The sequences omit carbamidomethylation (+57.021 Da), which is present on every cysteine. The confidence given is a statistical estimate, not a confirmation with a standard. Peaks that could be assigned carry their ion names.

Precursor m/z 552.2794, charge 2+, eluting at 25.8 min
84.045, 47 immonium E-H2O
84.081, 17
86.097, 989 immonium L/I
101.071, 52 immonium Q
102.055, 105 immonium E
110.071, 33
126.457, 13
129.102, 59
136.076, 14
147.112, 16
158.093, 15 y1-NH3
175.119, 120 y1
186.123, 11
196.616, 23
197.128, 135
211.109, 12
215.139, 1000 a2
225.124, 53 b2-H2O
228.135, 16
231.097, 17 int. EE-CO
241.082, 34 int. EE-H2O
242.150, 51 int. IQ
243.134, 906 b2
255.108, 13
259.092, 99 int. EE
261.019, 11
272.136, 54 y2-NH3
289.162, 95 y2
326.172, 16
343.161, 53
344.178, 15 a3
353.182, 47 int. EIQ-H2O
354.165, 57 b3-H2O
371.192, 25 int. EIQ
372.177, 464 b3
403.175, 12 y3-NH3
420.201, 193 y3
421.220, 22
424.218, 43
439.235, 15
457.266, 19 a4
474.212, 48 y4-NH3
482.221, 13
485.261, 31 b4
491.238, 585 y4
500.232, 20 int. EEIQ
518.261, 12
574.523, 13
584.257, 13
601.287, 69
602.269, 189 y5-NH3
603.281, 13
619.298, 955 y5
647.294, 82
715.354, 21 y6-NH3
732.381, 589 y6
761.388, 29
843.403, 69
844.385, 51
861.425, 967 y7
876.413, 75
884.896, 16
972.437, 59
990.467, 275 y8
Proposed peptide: LEEIQAMNR
Assignment confidence: 99%
Runners-up: none in contention
Modified residues: none
Formula: C45H78N14O16S
Theoretical neutral mass: 1102.5441 Da
Bond coverage: 8 of 8
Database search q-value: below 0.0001
Precursor neutral mass: 1102.544 Da
Stretches of unproven order: none

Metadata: Origin (species): Sordaria macrospora. Recorded for this sample: strain: R19027 (wild type); genotype: wild type; genome: PRJNA391581; material: mycelium; time: 7 days; medium: BMM liquid medium; method: trypsin digestion, pH 8. The protease here was trypsin.